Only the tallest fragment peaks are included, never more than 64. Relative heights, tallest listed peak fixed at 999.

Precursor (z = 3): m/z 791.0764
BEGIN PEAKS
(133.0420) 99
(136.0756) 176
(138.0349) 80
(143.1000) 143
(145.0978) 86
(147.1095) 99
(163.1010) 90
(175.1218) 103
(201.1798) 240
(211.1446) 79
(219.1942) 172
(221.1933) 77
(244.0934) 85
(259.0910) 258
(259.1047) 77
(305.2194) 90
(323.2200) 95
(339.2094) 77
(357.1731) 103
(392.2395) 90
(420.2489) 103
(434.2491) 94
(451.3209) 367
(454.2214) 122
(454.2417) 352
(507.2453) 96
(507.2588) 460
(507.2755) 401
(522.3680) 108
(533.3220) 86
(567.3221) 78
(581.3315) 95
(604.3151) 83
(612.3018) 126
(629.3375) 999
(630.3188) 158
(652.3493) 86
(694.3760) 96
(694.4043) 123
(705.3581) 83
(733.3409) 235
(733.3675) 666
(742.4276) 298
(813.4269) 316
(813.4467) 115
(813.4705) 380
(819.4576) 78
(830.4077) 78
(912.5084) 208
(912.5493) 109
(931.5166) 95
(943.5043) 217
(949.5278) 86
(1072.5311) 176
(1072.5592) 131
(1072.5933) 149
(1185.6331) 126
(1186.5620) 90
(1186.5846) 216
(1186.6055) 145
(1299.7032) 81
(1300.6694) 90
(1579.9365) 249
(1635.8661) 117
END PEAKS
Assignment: (itraq8)-SDPEPLQDLC(cam)VALPNSGVR (0.99)
Mods: an iTRAQ 8-plex tag on the N-terminus and carbamidomethylation on C10; Molecular formula: C94[13C]7H167N28[15N]O34S; Monoisotopic mass: 2370.2156 Da; Precursor mass error: -3.5 ppm; Share of listed intensity explained: 38%
Peak assignments: immonium C(cam) (133.04) | y(1) (175.12) | internal-NSG (259.10) | b(1) (392.24) | b(2) (507.28) | b(3) (604.32) | y(6)-NH3 (612.30) | y(6) (629.34) | b(4) (733.37) | y(7) (742.43) | y(8) (813.45) | b(5) (830.41) | y(9) (912.51) | b(6) (943.50) | y(10) (1072.56) | y(11) (1185.63) | b(8) (1186.58) | y(12) (1300.67)

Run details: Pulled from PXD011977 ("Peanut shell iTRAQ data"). The origin of the sample is Arachis hypogaea. Sample conditions: run type: fraction series; material: shell; extract: high-pH reversed-phase peptide fraction; itraq channels: mixed treatment conditions. The proteins were cleaved with trypsin. The instrument in this experiment was TripleTOF 5600.